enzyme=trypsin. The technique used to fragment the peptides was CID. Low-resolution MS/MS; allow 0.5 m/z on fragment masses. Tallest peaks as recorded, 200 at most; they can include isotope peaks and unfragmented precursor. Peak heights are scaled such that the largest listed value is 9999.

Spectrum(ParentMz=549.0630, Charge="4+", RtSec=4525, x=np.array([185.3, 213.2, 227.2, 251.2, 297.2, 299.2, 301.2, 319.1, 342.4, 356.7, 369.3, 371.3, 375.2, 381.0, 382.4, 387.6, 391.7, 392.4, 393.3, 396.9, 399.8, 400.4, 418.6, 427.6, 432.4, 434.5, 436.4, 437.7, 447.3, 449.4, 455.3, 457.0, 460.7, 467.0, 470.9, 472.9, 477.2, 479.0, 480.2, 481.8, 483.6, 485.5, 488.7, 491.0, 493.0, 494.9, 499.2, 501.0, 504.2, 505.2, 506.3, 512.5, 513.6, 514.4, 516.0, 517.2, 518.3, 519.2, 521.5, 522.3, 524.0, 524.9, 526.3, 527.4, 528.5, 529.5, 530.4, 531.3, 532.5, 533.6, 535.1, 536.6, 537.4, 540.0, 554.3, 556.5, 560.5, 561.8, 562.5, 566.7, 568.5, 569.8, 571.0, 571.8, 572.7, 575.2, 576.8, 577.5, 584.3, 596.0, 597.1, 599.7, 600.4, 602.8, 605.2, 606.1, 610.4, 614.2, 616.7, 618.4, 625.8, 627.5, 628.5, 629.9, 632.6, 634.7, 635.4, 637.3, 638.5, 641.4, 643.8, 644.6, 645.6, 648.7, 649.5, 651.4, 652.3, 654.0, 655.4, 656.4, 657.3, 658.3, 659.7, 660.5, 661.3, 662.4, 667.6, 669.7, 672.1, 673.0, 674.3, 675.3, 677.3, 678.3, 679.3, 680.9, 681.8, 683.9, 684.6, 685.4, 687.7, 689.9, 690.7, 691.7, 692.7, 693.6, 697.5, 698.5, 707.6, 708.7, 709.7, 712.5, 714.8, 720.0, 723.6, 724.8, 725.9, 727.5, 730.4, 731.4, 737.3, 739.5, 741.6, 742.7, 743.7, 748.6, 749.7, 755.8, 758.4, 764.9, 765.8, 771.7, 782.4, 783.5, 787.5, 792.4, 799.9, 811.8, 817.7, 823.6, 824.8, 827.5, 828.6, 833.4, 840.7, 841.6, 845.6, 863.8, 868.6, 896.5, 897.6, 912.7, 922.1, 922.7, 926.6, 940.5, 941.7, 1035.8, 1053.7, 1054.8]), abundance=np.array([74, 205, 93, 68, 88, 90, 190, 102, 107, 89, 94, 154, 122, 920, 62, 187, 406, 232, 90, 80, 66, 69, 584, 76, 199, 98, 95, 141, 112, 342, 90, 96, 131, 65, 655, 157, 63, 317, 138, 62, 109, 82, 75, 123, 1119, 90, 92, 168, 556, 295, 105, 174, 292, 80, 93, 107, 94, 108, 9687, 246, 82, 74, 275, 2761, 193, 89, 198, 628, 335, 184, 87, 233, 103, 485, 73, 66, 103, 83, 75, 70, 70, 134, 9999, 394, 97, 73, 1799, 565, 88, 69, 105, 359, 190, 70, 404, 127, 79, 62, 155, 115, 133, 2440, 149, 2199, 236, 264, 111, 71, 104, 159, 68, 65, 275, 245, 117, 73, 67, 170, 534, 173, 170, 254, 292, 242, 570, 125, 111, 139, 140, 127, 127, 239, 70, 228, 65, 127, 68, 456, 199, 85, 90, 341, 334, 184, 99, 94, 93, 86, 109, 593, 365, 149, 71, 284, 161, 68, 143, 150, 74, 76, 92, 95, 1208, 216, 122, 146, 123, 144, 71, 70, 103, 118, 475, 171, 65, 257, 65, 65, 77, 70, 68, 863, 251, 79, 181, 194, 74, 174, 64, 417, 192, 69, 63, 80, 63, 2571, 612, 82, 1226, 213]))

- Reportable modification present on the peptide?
  Negative.

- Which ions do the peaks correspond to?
  571.0  y11^2
521.5  y10^2
527.4  b10^2
940.5  b9
627.5  y12^2
576.8  b11^2
1053.7  b10
741.6  y7 or y14^2
493.0  y9^2
381.0  y11^3
827.5  b8
531.3  y5
941.7  b9+i
683.9  y13^2
828.6  b8+i
1054.8  b10+i
213.2  b2

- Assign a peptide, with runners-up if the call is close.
    VIEGEALDLIVGSRPLMVPGK, probability 0.99

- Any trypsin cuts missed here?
  None present.

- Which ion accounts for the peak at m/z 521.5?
  m/z 521.5 = y10^2; the last 10 residues (GSRPLMVPGK), charge 2+.